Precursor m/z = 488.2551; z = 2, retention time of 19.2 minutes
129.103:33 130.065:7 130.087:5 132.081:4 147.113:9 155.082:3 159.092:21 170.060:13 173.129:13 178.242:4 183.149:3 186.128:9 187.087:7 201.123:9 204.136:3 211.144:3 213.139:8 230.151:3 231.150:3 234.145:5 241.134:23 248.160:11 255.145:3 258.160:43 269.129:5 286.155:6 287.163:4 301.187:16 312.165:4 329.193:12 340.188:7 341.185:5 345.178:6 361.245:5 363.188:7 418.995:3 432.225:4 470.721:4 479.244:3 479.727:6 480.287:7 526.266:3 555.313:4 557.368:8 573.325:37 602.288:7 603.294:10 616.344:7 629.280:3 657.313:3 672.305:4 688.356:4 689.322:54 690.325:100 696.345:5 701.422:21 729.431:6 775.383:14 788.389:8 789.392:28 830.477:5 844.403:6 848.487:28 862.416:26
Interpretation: ISSDPIESK
Posterior probability: 99%
Mods: none
Molecular formula: C41H70N10O17
Theoretical neutral mass: 974.4920 Da
Intensity explained: 26%
Backbone bonds with an ion: 7 of 8
Fragment ions:
129.103 → y1-18
130.087 → y1-17
147.113 → y1
173.129 → a2
201.123 → b2
234.145 → y2
287.163 → y5^2+
340.188 → int. PIE
345.178 → y3-18
363.188 → y3
479.244 → p-18^2+
555.313 → y5-18
573.325 → y5
688.356 → y6
775.383 → y7
844.403 → y8-18
862.416 → y8
Apparently also in the isolation window: KFGSPVITK, 2+, precursor 488.80. Ions: y2 248.160, y3 361.245, y5 557.368, b6 616.344, y7 701.422, b7 729.431, b8 830.477, y8 848.487

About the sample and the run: The specimen is from Moorella thermoacetica ATCC 39073. Sample conditions: strain: ATCC 39073. Enzyme: trypsin. Which instrument and fragmentation? Orbitrap Fusion Lumos and HCD.